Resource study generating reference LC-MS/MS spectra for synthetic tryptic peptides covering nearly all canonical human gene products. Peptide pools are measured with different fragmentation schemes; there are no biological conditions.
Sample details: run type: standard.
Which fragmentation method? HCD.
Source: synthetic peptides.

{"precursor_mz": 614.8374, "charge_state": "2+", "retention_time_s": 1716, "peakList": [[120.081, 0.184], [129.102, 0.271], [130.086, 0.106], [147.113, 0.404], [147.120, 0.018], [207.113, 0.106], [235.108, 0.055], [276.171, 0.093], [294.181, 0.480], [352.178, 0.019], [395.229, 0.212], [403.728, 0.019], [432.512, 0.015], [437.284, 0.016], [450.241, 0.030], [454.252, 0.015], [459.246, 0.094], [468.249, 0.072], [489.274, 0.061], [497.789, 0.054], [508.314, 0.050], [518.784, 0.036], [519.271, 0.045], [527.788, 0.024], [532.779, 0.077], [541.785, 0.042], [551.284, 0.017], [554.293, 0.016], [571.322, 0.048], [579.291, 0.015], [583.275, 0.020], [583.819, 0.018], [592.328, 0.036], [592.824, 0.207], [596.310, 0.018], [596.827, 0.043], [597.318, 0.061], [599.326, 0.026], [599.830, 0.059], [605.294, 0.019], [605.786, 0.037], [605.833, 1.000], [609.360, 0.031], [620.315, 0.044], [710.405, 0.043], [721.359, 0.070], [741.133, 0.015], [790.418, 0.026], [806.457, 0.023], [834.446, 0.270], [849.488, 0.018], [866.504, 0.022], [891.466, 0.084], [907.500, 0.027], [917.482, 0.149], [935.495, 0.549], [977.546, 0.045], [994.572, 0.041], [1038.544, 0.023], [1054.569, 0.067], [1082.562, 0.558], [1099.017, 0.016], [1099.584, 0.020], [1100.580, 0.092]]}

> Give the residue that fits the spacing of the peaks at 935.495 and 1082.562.
Gap of 147.067 observed, consistent with residue mass 147.068 for phenylalanine (F).

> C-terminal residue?
K = lysine.

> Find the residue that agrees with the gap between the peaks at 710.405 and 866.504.
Taking the difference yields 156.099, in agreement with arginine (R), residue mass 156.101.

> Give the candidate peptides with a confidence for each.
SFQRTTLTFK
Posterior probability: 99%

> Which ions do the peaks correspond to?
F immonium 120.08 | y1-H2O 129.10 | y1-NH3 130.09 | y1 147.11 | a2 207.11 | b2 235.11 | y2-H2O 276.17 | y2 294.18 | b6-H2O 2+ 352.18 | y3 395.23 | b8-H2O 2+ 459.25 | b8 2+ 468.25 | y8-NH3 2+ 489.27 | y8 2+ 497.79 | y4 508.31 | b4 519.27 | b9-H2O 2+ 532.78 | b9 2+ 541.79 | y9 2+ 571.32 | y5-NH3 592.33 | precursor-H2O 2+ 605.83 | y5 609.36 | b5 620.32 | y6 710.41 | b6 721.36 | a7 806.46 | b7 834.45 | y7-NH3 849.49 | y7 866.50 | a8 907.50 | b8-H2O 917.48 | b8 935.50 | y8-NH3 977.55 | y8 994.57 | a9 1054.57 | b9 1082.56

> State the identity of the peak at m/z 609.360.
What appears at m/z 609.360 is y5, namely the last 5 residues (TLTFK), charge 1+.

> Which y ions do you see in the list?
y1, y2, y3, y4, y5, y6, y7, y8 and y9.

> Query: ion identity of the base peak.
The annotation at m/z 605.833 is precursor-H2O 2+, which stands for the whole peptide after loss of water.